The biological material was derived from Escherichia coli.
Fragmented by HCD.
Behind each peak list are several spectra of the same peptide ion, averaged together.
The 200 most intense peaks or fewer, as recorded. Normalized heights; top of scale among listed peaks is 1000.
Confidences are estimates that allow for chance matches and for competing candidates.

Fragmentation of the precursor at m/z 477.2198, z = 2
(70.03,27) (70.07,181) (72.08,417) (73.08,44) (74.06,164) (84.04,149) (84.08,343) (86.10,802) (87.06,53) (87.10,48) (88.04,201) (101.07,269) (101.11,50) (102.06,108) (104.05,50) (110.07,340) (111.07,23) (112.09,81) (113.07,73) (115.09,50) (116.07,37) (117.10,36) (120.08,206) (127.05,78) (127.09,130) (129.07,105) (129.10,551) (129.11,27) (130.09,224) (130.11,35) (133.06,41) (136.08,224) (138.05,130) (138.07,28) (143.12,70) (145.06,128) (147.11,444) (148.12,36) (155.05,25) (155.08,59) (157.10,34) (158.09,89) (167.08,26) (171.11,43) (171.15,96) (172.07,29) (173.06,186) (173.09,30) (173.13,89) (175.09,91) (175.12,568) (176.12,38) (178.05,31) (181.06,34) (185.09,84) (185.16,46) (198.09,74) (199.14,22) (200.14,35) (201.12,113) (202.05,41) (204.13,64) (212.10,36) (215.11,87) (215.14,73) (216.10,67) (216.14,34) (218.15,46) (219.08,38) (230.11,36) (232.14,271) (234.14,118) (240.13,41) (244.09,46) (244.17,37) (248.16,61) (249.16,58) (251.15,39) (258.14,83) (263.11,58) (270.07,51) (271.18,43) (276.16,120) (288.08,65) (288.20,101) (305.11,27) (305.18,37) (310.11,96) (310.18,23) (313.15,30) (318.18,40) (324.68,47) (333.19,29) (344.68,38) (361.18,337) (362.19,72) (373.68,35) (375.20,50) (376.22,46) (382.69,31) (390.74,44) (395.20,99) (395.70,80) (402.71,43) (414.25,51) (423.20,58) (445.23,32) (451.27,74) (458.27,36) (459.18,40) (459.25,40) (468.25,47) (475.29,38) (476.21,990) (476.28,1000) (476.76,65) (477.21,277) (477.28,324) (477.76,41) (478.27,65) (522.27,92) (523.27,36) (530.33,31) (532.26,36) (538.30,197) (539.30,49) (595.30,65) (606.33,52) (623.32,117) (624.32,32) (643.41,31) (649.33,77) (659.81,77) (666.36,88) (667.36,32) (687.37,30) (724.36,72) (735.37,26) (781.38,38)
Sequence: DGDQSYIR (almost certain, 99%)
Modified residues: none | Formula: C39H60N12O16 | Matched intensity: 26% | Protein match: Outer membrane porin PhoE (phoE, P02932) | Position in protein: 51-58 | Organism: Escherichia coli | Residues the ladder does not order: D1-G2
Matched peaks:
86.10 → imm L/I
175.12 → y1
477.21 → parent^2
101.07 → imm Q
136.08 → imm Y
88.04 → a1
538.30 → y4
173.06 → b2
84.04 → imm Q-NH3
145.06 → a2
288.20 → y2
158.09 → y1-NH3
666.36 → y5
112.09 → imm R-NH3
649.33 → y5-NH3
451.27 → y3
288.08 → b3
270.07 → b3-H2O
539.30 → y4 iso1
87.10 → imm L/I iso1
324.68 → y5-H2O^2
271.18 → y2-NH3
781.38 → y6
176.12 → y1 iso1
667.36 → y5 iso1
382.69 → y6-NH3^2
129.11 → imm R
155.05 → b2-H2O